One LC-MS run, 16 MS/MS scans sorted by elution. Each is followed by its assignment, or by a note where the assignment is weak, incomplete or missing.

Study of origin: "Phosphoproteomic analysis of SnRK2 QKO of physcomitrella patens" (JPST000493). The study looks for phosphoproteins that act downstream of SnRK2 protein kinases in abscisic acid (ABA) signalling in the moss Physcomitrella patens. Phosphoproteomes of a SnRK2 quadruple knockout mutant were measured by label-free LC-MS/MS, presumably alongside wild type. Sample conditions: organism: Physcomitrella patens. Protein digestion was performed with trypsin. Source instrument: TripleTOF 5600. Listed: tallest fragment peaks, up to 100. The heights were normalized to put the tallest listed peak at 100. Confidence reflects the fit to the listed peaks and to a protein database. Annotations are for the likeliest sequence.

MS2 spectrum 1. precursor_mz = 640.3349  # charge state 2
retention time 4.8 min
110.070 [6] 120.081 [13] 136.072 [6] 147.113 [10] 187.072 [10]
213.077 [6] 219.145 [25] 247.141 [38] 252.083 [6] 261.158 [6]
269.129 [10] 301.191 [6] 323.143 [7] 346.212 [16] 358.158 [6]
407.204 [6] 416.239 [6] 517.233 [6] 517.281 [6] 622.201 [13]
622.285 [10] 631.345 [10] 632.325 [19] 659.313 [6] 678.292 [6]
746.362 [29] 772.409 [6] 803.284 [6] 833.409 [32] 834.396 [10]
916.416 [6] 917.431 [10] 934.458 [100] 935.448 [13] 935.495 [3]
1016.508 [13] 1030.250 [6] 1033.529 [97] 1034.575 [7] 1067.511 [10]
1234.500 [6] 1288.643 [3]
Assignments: 833.41 (y8+), 934.46 (y9+ +T), 1033.53 (y10+ +V), 247.14 (b2+ +FV), 346.21 (b3+ +V), 834.40 (b8+), 917.43 (y9-NH3+), 1016.51 (b10-H2O+), 219.15 (a2+), 187.07 (GE internal), 120.08 (immonium F)
Proposed sequence: FVVTSNGESLAR
P(correct): 0.90

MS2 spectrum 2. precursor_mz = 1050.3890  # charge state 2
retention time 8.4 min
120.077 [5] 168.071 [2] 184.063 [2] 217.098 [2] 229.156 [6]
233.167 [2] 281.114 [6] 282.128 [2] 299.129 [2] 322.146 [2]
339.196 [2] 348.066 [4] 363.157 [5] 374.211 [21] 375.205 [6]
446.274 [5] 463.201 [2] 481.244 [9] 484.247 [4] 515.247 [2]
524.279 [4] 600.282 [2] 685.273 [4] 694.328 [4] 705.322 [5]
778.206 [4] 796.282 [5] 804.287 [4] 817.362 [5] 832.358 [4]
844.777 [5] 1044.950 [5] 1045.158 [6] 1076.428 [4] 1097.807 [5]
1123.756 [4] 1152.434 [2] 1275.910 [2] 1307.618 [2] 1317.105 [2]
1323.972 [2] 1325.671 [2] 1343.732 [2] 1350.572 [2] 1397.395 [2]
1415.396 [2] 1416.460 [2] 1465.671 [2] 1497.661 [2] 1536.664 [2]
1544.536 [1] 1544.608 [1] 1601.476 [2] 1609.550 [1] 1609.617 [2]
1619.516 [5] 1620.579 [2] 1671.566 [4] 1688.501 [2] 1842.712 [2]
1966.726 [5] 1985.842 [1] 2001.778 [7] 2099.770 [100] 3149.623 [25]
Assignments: 281.11 (y2+ +FD), 832.36 (y7+), 1076.43 (y9+ +ED), 484.25 (b4+), 1966.73 (b16+), 844.78 (b14-H2O++), 2099.77 (precursor+)
Proposed sequence: EEPKEES[+79.9663]DEDM[+15.9949]GFSLFD
P(correct): 0.90

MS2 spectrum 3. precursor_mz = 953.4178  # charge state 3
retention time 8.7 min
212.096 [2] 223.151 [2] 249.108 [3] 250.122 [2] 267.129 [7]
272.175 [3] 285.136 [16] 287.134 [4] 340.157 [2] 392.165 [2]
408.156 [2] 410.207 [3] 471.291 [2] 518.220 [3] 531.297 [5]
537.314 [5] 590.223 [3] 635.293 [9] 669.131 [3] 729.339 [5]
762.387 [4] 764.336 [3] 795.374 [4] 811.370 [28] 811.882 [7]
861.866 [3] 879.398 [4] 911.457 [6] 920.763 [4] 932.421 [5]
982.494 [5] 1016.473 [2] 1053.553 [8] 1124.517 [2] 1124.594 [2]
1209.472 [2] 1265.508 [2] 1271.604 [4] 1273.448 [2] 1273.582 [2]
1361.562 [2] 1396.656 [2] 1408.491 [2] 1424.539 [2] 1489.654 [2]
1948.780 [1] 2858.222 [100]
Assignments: 531.30 (y5+), 911.46 (y9+), 982.49 (y10+ +A), 1053.55 (y11+ +A), 1124.59 (y12+ +A), 1271.60 (y13+ +M[+15.9949]), 1016.47 (y20++), 1265.51 (y24++), 1424.54 (b13+), 729.34 (b7-H3PO4+), 1489.65 (b14-H3PO4+), 920.76 (precursor-H3PO4+++), 2858.22 (precursor+)
Proposed sequence: SKLDSES[+79.9663]PDEAANYM[+15.9949]AAAGSVHPSTAR
P(correct): 0.50
Other possibilities: SKLDS[+79.9663]ESPDEAANYM[+15.9949]AAAGSVHPSTAR (0.25); S[+79.9663]KLDSESPDEAANYM[+15.9949]AAAGSVHPSTAR (0.15)

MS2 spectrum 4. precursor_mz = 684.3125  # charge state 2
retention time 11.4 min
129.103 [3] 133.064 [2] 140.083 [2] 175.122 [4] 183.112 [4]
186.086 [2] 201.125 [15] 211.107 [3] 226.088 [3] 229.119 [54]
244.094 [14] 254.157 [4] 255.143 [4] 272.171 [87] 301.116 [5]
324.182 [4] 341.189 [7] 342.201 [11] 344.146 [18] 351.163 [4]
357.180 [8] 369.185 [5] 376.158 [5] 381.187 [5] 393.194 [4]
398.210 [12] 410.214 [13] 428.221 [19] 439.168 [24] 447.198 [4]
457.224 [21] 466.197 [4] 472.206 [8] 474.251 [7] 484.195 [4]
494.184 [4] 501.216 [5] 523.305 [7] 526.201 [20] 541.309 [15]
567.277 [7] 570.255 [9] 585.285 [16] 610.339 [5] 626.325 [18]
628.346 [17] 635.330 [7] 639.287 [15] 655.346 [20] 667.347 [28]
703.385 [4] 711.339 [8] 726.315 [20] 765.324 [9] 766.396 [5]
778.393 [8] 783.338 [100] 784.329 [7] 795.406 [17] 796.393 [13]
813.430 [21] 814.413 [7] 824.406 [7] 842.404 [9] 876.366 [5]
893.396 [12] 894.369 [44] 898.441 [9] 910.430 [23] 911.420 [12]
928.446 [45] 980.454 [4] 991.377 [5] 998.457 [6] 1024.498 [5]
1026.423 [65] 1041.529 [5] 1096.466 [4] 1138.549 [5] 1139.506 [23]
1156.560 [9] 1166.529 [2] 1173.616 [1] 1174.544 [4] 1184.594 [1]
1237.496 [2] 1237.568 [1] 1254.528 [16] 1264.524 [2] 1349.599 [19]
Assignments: 175.12 (y1+ +R), 272.17 (y2+ +P), 439.17 (y3+ +S[+79.9663]), 526.20 (y4+ +S), 639.29 (y5+ +L), 726.32 (y6+ +S), 783.34 (y7+ +G), 1026.42 (y9+ +DQ), 1139.51 (y10+ +I), 570.26 (y10++), 1254.53 (y11+ +D), 229.12 (b2+ +ID), 342.20 (b3+ +I), 457.22 (b4+ +D), 585.29 (b5+ +Q), 1096.47 (b10+), 255.14 (y2-NH3+), 341.19 (y3-H3PO4+), 428.22 (y4-H3PO4+), 541.31 (y5-H3PO4+), 628.35 (y6-H3PO4+), 765.32 (y7-H2O+), 813.43 (y8-H3PO4+), 893.40 (y8-H2O+), 894.37 (y8-NH3+), 447.20 (y8-H2O++), 928.45 (y9-H3PO4+), 1041.53 (y10-H3PO4+), 1156.56 (y11-H3PO4+), 1237.50 (y11-NH3+), 211.11 (b2-H2O+), 567.28 (b5-H2O+), 711.34 (b7-H2O+), 824.41 (b8-H2O+), 201.13 (a2+), 635.33 (precursor-H3PO4++), 186.09 (QG internal), 244.09 (DQ internal), 301.12 (DQG internal), 344.15 (DID internal), 472.21 (DIDQ internal)
Proposed sequence: IDIDQGSLSS[+79.9663]PR
P(correct): 0.99

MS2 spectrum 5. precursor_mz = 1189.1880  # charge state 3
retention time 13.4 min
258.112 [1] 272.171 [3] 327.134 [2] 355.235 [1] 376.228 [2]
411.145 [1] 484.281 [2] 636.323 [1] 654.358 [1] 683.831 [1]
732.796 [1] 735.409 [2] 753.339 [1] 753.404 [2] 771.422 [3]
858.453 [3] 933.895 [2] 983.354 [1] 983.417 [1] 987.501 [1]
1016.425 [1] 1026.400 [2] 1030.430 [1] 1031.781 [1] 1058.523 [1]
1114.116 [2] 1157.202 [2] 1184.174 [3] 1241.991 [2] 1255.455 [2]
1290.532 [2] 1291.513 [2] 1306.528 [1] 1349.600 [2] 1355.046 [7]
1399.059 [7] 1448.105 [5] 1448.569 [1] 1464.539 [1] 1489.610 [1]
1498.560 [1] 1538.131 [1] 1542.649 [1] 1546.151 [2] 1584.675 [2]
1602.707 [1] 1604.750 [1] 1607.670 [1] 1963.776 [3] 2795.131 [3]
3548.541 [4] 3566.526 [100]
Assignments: 272.17 (y2+ +PR), 753.34 (y6+), 983.42 (y8+ +ET), 1306.53 (y10+ +C[+57.0215]Y), 732.80 (y12++ +GT), 1963.78 (y17+), 1290.53 (y23++), 2795.13 (y26+ +SGA), 355.24 (b3+ +LLQ), 484.28 (b4+ +E), 771.42 (b7+ +STV), 858.45 (b8+ +S), 1489.61 (y28-NH3++), 654.36 (b6-H2O+), 753.40 (b7-H2O+)
Proposed sequence: LLQESTVSGAADNQTSPSAEDGTC[+57.0215]YETSARS[+79.9663]PR
P(correct): 0.70
Other possibilities: LLQESTVSGAADNQTSPSAEDGTC[+57.0215]YETS[+79.9663]ARSPR (0.15); anything else (0.15)

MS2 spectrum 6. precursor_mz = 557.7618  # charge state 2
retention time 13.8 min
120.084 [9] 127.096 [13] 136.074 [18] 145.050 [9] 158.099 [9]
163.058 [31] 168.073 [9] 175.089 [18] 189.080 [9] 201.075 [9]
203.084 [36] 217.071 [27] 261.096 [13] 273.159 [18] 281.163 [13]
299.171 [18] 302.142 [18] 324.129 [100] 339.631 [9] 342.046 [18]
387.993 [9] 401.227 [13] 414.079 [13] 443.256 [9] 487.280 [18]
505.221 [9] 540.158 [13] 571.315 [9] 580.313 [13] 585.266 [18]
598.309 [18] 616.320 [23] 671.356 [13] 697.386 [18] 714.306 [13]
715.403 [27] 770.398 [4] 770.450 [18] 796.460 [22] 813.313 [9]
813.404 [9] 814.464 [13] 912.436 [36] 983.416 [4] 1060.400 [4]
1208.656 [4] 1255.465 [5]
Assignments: 585.27 (y5+), 714.31 (y6+ +E), 912.44 (y8+ +VV), 203.08 (b2+ +AM), 401.23 (b4+ +VV), 487.28 (y5-H3PO4+), 616.32 (y6-H3PO4+), 715.40 (y7-H3PO4+), 814.46 (y8-H3PO4+), 175.09 (a2+)
Proposed sequence: AMVVEGLTS[+79.9663]K
P(correct): 0.75
Other possibilities: AMVVEGLT[+79.9663]SK (0.10)

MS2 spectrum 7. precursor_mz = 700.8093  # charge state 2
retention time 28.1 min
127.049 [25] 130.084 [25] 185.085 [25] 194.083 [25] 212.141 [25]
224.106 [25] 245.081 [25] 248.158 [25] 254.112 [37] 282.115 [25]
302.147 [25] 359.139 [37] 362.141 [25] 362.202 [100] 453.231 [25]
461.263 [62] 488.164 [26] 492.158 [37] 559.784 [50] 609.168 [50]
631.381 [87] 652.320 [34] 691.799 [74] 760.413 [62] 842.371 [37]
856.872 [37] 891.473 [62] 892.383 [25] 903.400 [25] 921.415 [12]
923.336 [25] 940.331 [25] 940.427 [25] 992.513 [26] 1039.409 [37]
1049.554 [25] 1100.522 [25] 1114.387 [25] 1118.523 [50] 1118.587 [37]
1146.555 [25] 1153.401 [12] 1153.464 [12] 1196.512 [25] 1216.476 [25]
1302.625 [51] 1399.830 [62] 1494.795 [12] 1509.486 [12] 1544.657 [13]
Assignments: 248.16 (y2+ +TK), 362.20 (y3+ +N), 461.26 (y4+ +V), 631.38 (y6+ +GI), 760.41 (y7+ +E), 891.47 (y8+ +M), 992.51 (y9+ +T), 940.33 (b9+), 1039.41 (b10+ +V), 1153.46 (b11+ +N), 130.08 (y1-NH3+), 1118.52 (y11-H2O+), 559.78 (y11-H2O++), 254.11 (b3-H3PO4+), 492.16 (b5-H2O+), 842.37 (b9-H3PO4+), 691.80 (precursor-H2O++)
Proposed sequence: S[+79.9663]PSGTMEGIVNTK
P(correct): 0.85
Other possibilities: SPS[+79.9663]GTMEGIVNTK (0.15)

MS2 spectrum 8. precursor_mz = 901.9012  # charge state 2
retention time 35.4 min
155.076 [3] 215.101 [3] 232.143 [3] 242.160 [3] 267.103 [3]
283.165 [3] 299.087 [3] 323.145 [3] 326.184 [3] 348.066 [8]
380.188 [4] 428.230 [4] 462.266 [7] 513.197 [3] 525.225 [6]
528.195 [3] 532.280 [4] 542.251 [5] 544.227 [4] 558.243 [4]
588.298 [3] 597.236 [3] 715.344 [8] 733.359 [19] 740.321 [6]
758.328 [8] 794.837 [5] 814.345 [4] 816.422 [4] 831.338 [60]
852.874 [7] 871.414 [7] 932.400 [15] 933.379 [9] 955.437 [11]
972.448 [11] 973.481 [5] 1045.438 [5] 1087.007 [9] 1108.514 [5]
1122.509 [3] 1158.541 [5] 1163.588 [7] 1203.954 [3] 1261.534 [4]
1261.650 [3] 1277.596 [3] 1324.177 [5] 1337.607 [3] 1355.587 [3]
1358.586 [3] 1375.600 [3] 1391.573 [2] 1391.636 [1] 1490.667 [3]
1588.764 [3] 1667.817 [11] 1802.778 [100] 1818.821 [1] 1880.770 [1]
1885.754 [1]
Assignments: 232.14 (y2+ +GR), 831.34 (y7+), 932.40 (y8+ +T), 1261.53 (y11+ +SEL), 1375.60 (y12+ +N), 215.10 (b2+ +DV), 542.25 (b5+ +VNN), 758.33 (b7+ +SE), 871.41 (b8+ +L), 972.45 (b9+ +T), 528.20 (y4-H2O+), 733.36 (y7-H3PO4+), 1163.59 (y11-H3PO4+), 1277.60 (y12-H3PO4+), 1358.59 (y12-NH3+), 1391.64 (y13-H3PO4+), 525.23 (b5-NH3+), 740.32 (b7-H2O+), 955.44 (b9-NH3+)
Proposed sequence: DVVNNSELTPTSS[+79.9663]FGR
P(correct): 0.60
Other possibilities: DVVNNSELTPTS[+79.9663]SFGR (0.30); DVVNNSELTPT[+79.9663]SSFGR (0.10)

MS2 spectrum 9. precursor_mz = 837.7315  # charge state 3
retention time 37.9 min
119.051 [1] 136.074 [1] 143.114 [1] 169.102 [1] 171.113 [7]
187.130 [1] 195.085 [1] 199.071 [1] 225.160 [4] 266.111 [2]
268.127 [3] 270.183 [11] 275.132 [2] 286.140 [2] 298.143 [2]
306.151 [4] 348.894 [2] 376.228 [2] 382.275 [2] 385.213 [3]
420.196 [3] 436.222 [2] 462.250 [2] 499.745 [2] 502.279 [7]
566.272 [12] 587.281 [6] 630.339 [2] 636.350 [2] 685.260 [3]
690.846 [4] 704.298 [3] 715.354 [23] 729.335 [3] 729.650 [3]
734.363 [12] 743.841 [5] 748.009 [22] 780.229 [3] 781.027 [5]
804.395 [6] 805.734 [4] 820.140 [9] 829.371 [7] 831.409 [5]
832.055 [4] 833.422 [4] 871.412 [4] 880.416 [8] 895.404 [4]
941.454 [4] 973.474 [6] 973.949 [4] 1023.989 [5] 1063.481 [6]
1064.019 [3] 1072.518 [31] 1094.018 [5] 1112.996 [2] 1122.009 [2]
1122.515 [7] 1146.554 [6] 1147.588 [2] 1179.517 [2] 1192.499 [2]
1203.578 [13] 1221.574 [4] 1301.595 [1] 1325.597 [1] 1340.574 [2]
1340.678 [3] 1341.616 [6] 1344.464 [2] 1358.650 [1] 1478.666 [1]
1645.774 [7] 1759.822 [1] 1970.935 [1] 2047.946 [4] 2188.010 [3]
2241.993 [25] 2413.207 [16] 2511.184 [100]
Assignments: 685.26 (y6+), 2241.99 (y21+), 781.03 (y22+++ +V), 171.11 (b2+ +GL), 270.18 (b3+ +V), 1970.94 (b20+), 587.28 (y6-H3PO4+), 734.36 (y7-H3PO4+), 833.42 (y8-H3PO4+), 1146.55 (y11-H3PO4+), 1203.58 (y12-H3PO4+), 1645.77 (y16-H3PO4+), 1759.82 (y17-H3PO4+), 880.42 (y17-H3PO4++), 973.47 (y19-H3PO4++), 1023.99 (y20-H3PO4++), 1072.52 (y21-H3PO4++), 1113.00 (y21-NH3++), 831.41 (b17-H2O++), 832.06 (precursor-NH3+++), 268.13 (PTS-H2O internal), 286.14 (PTS internal), 420.20 (NPAH internal)
Proposed sequence: GLVPTSVNPAHHGPSEVFGSQAS[+79.9663]R
P(correct): 0.55
Other possibilities: GLVPTSVNPAHHGPSEVFGS[+79.9663]QASR (0.45)

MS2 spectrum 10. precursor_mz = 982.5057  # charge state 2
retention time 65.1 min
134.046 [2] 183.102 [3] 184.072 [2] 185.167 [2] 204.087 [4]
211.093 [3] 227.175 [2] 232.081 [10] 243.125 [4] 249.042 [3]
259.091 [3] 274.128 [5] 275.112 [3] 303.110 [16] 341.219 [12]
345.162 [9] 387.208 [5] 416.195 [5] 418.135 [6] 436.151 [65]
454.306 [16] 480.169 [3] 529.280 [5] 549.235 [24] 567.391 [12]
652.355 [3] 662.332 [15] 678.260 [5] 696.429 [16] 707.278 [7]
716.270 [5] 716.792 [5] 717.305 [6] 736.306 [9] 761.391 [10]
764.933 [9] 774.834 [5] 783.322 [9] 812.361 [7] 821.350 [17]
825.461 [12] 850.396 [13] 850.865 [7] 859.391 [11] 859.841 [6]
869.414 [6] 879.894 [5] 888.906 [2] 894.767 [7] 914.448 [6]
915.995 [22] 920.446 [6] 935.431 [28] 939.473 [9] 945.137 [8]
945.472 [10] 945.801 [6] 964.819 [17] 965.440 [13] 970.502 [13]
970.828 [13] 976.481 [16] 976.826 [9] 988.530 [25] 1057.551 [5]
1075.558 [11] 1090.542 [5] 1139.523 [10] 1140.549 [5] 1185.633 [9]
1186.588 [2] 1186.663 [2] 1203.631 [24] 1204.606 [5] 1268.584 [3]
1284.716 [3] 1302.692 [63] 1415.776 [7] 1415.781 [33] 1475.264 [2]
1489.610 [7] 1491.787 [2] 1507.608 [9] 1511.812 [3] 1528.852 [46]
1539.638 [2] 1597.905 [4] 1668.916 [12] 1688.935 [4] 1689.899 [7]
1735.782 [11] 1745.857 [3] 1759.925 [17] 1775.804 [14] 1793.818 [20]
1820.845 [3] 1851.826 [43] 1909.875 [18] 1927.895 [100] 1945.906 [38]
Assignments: 662.33 (y5+), 761.39 (y6+ +V), 988.53 (y8+ +NI), 1491.79 (y12+), 976.48 (b8+), 1090.54 (b9+ +N), 1203.63 (b10+ +I), 1302.69 (b11+ +V), 970.50 (y8-H2O+), 184.07 (b2-H2O+), 717.31 (b6-H2O+), 1186.59 (b10-NH3+)
Proposed sequence: NSDRFDLKNIVQEMVR
P(correct): 0.90

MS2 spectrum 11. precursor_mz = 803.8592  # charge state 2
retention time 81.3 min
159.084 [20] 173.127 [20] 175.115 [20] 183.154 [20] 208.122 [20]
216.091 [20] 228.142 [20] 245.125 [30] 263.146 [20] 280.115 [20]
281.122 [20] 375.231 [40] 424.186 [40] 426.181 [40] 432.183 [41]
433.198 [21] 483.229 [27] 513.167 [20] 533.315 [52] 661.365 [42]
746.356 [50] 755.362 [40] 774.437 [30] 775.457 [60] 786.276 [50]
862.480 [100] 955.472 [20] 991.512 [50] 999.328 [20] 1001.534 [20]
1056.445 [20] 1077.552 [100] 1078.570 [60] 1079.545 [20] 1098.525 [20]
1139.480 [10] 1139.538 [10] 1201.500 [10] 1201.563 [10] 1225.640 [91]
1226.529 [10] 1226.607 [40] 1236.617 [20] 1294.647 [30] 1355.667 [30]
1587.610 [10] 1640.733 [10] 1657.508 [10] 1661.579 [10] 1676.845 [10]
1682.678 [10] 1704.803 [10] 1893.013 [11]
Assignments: 375.23 (y3+ +LSR), 533.32 (y5+ +SA), 661.37 (y6+ +Q), 774.44 (y7+ +L), 1077.55 (y10+ +SES), 245.13 (y2-NH3+), 1294.65 (y12-NH3+), 432.18 (b4-H3PO4+)
Proposed sequence: NT[+79.9663]SFSESLQSALSR
P(correct): 0.65
Other possibilities: NTS[+79.9663]FSESLQSALSR (0.25)

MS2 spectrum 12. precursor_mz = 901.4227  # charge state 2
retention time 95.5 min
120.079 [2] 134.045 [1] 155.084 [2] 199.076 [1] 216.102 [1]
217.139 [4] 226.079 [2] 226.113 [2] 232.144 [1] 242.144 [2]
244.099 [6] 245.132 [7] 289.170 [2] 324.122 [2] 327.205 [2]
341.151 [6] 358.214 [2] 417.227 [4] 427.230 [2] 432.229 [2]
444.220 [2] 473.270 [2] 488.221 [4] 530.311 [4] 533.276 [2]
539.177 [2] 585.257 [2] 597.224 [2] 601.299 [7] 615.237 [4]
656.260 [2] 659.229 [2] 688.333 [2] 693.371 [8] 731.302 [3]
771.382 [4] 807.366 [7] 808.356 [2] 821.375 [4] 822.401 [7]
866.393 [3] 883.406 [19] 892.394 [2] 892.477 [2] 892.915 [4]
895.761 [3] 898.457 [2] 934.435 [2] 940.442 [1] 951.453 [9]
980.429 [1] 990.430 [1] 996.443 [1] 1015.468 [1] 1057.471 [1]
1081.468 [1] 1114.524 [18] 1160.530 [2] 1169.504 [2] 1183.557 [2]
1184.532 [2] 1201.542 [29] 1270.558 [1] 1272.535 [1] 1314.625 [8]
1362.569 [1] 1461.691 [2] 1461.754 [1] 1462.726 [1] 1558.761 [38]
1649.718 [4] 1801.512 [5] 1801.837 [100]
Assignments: 417.23 (y3+ +QNR), 530.31 (y4+ +I), 693.37 (y5+ +Y), 822.40 (y6+ +E), 951.45 (y7+ +E), 1114.52 (y8+ +Y), 1201.54 (y9+ +S), 1314.63 (y10+ +L), 1461.69 (y11+ +F), 1558.76 (y12+ +P), 341.15 (b3+ +NEP), 488.22 (b4+ +F), 601.30 (b5+ +L), 688.33 (b6+ +S), 980.43 (b8+ +YE), 1272.54 (b10+ +EY), 934.44 (y7-NH3+), 1183.56 (y9-H2O+), 1184.53 (y9-NH3+), 771.38 (y12-NH3++), 226.08 (b2-H2O+), 324.12 (b3-NH3+), 216.10 (a2+), 892.92 (precursor-NH3++), 1801.84 (precursor+), 245.13 (PF internal), 358.21 (PFL internal), 120.08 (immonium F)
Proposed sequence: NEPFLSYEEYIQNR
P(correct): 0.99

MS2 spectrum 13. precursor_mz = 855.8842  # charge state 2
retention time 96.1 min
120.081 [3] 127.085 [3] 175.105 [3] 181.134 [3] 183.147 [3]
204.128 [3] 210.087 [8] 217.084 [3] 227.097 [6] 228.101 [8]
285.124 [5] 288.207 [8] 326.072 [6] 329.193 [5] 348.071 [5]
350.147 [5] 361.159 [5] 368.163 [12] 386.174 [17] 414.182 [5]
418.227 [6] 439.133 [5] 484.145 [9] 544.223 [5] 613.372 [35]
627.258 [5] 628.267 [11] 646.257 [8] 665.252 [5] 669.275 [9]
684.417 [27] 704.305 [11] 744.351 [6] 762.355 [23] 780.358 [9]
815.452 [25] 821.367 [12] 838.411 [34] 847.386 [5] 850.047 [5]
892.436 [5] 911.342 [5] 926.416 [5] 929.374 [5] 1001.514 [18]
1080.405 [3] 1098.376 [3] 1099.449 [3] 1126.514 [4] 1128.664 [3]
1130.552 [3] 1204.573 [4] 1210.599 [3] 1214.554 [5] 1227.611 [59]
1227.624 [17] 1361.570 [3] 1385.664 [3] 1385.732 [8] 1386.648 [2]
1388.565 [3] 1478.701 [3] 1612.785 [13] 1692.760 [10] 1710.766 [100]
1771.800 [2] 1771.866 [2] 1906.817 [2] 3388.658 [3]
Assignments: 288.21 (y2+ +LR), 613.37 (y5+ +PEV), 684.42 (y6+ +A), 815.45 (y7+ +M), 1001.51 (y8+ +W), 1130.55 (y9+ +E), 1227.62 (y10+ +P), 1385.66 (y12+ +GT), 326.07 (b3+ +S[+79.9663]SA), 484.15 (b5+ +GT), 1098.38 (b10+), 1210.60 (y10-NH3+), 228.10 (b3-H3PO4+), 285.12 (b4-H3PO4+), 386.17 (b5-H3PO4+), 929.37 (b9-H3PO4+), 1080.41 (b10-H2O+), 1710.77 (precursor+), 544.22 (PEWM internal)
Proposed sequence: S[+79.9663]SAGTPEWMAPEVLR
P(correct): 0.65
Other possibilities: SS[+79.9663]AGTPEWMAPEVLR (0.30)

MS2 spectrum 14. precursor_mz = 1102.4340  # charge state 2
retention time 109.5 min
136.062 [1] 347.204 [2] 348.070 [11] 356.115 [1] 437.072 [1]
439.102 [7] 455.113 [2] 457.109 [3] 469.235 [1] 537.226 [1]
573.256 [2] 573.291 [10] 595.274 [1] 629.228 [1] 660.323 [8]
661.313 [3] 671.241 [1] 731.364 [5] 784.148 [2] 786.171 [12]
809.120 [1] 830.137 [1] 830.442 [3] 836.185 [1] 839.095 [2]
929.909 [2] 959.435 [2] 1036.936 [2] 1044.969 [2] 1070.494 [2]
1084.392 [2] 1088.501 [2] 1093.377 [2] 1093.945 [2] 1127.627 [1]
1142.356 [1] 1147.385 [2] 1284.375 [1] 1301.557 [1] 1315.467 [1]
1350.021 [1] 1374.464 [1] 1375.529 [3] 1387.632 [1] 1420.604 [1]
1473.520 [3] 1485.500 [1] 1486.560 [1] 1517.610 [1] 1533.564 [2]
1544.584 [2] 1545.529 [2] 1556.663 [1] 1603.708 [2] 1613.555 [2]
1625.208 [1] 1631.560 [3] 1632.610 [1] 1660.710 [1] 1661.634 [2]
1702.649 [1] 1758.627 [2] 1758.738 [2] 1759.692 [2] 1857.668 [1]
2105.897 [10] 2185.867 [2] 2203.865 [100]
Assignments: 573.29 (y5+), 660.32 (y6+ +S), 731.36 (y7+ +A), 830.44 (y8+ +V), 1088.50 (y10+ +EE), 1758.63 (y16+), 1374.46 (b13+), 1473.52 (b14+ +V), 1631.56 (b16+ +AS), 1857.67 (b18+ +PE), 1070.49 (y10-H2O+), 1301.56 (y12-NH3+), 1517.61 (y14-NH3+), 1660.71 (y16-H3PO4+), 1375.53 (b14-H3PO4+), 1613.56 (b16-H2O+), 1759.69 (b18-H3PO4+), 2203.87 (precursor+)
Proposed sequence: MVGSAGS[+79.9663]ESDDEEVASPEAEK
P(correct): 0.35
Other possibilities: MVGSAGSES[+79.9663]DDEEVASPEAEK (0.35); MVGS[+79.9663]AGSESDDEEVASPEAEK (0.15)

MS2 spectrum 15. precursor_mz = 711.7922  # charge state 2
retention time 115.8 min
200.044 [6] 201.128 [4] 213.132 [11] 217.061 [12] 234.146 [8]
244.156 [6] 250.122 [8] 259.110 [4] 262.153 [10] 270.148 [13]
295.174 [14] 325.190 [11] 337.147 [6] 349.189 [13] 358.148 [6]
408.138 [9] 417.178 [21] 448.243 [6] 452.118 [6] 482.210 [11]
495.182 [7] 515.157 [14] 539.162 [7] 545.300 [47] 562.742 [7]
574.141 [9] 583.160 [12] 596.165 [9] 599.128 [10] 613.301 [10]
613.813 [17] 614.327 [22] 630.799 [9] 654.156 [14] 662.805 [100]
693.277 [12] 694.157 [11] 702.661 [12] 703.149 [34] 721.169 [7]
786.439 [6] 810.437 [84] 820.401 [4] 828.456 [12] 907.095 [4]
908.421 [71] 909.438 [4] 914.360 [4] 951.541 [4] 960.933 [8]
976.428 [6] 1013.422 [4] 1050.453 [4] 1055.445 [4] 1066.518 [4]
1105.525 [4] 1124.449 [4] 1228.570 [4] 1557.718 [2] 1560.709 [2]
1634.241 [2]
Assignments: 262.15 (y2+ +SR), 349.19 (y3+ +S), 448.24 (y4+ +V), 545.30 (y5+ +P), 908.42 (y8+ +PVS[+79.9663]), 1055.45 (y9+ +M[+15.9949]), 515.16 (b4+), 614.33 (y6-H3PO4+), 810.44 (y8-H3PO4+), 562.74 (y10-H3PO4++), 270.15 (b3-H3PO4+), 417.18 (b4-H3PO4+), 613.30 (b6-H3PO4+), 693.28 (b6-H2O+), 976.43 (b9-H3PO4+), 662.81 (precursor-H3PO4++)
Proposed sequence: SIS[+79.9663]M[+15.9949]PVS[+79.9663]PVSSR
P(correct): 0.85
Other possibilities: S[+79.9663]ISM[+15.9949]PVS[+79.9663]PVSSR (0.10)

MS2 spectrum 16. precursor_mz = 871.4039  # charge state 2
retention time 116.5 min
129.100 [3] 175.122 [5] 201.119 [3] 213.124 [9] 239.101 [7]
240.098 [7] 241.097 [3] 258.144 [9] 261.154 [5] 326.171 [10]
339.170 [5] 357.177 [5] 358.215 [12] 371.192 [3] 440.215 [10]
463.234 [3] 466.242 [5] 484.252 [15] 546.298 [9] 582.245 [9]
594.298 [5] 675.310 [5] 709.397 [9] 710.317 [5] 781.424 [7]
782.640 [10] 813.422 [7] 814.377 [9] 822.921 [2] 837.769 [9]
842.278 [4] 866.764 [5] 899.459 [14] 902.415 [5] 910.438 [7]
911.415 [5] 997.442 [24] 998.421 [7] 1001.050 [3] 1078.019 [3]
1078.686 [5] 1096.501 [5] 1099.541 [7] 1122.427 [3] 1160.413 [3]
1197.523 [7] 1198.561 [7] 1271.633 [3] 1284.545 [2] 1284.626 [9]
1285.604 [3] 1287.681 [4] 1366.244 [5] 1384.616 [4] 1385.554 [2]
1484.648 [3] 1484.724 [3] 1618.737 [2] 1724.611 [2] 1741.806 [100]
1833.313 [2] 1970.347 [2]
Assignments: 261.15 (y3+ +GGK), 358.22 (y4+ +P), 997.44 (y10+), 1096.50 (y11+ +V), 1484.72 (y15+), 357.18 (b3+ +EQV), 1384.62 (b13+), 484.25 (y6-H3PO4+), 899.46 (y10-H3PO4+), 1287.68 (y14-H3PO4+), 240.10 (b2-H2O+), 339.17 (b3-H2O+), 440.22 (b4-H2O+), 902.42 (b9-NH3+), 1741.81 (precursor+)
Proposed sequence: EQVTSTVSSLQGS[+79.9663]PGGK
P(correct): 0.90